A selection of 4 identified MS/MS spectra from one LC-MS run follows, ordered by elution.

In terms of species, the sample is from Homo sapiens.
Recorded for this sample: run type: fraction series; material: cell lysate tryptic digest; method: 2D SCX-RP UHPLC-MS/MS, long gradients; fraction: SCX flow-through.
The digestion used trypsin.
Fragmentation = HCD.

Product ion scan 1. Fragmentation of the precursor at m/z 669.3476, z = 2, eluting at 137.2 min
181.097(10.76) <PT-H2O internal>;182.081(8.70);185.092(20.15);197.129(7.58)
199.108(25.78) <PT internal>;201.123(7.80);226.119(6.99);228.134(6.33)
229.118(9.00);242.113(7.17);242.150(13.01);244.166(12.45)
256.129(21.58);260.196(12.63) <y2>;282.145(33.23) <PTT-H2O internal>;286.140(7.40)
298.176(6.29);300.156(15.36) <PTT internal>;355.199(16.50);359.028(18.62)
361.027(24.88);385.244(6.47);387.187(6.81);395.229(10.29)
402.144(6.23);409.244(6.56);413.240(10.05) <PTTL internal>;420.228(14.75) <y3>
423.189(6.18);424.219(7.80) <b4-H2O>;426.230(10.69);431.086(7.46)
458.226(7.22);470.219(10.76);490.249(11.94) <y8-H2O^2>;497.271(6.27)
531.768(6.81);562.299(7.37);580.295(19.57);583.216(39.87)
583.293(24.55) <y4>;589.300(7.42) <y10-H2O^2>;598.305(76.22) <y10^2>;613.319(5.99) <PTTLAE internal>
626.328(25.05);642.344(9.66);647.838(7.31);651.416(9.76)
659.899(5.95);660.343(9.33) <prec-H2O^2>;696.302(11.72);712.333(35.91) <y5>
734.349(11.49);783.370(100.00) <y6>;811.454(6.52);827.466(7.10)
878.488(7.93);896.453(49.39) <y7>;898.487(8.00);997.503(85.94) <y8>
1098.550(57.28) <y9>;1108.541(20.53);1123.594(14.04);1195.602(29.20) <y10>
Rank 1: [Carbamyl]-VPTTLAEYC[Carbamidomethyl]IK (0.99)
Molecular formula: C59H96N14O19S | Observed mass: 1336.681 Da

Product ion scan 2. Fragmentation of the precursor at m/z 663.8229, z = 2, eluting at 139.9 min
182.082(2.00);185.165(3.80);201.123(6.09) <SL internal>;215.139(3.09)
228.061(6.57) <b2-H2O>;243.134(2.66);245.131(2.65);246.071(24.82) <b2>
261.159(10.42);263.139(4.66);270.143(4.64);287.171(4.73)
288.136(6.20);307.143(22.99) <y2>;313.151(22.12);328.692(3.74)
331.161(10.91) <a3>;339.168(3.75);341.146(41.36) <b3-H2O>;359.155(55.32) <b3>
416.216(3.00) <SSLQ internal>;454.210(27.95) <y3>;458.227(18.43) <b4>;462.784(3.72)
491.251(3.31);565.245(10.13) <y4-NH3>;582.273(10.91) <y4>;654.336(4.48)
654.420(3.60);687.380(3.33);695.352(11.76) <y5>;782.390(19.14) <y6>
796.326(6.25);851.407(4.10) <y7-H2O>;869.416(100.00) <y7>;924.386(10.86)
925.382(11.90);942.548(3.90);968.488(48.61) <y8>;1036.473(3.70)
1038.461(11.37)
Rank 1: [Carbamyl]-DSLVSSLQFC[Carbamidomethyl]K (0.99)
Molecular formula: C56H91N15O20S | Observed mass: 1325.631 Da

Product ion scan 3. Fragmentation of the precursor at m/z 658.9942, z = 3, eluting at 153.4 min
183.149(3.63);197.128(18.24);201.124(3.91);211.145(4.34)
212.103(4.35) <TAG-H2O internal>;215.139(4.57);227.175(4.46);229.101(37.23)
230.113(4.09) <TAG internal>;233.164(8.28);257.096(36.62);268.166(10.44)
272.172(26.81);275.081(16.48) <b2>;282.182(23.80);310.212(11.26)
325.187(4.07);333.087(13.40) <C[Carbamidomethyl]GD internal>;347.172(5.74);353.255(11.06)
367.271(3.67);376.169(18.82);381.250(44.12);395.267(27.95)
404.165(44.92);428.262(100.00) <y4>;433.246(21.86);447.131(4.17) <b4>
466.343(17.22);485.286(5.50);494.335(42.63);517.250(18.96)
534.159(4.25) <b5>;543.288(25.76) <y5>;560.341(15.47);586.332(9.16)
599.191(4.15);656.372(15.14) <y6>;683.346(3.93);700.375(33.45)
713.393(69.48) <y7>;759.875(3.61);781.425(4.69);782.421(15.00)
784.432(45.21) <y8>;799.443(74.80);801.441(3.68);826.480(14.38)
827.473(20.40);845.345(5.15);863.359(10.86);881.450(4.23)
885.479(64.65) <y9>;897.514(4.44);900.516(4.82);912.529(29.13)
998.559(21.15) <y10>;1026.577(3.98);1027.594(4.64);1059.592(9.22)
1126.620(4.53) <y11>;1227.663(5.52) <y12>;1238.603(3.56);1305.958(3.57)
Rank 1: [Carbamyl]-AC[Carbamidomethyl]GDSTLTQITAGLDPVGR (0.99)
Molecular formula: C80H135N25O31S | Observed mass: 1973.961 Da

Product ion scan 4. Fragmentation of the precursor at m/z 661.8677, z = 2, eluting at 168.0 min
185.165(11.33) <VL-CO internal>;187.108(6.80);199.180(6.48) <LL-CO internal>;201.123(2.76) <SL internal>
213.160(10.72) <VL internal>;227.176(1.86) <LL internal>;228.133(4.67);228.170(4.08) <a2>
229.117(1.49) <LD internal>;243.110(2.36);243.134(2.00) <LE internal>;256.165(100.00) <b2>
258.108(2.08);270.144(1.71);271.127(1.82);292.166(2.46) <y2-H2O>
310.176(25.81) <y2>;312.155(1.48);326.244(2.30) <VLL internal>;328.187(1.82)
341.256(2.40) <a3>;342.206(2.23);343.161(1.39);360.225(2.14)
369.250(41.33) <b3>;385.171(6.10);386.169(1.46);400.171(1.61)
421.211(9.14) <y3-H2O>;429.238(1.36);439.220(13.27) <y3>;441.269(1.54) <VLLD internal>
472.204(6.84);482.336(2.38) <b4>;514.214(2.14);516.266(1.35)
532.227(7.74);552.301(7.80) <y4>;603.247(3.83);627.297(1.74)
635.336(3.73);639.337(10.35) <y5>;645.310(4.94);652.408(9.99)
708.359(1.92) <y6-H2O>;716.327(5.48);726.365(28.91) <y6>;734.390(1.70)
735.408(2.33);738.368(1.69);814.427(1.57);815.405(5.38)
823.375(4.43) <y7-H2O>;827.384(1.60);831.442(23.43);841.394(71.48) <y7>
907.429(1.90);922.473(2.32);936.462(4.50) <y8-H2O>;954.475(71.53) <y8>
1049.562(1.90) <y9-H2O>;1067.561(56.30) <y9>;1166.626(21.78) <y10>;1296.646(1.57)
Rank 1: [Carbamyl]-IVLLDSSLEYK (0.99)
Molecular formula: C60H99N13O20 | Observed mass: 1321.721 Da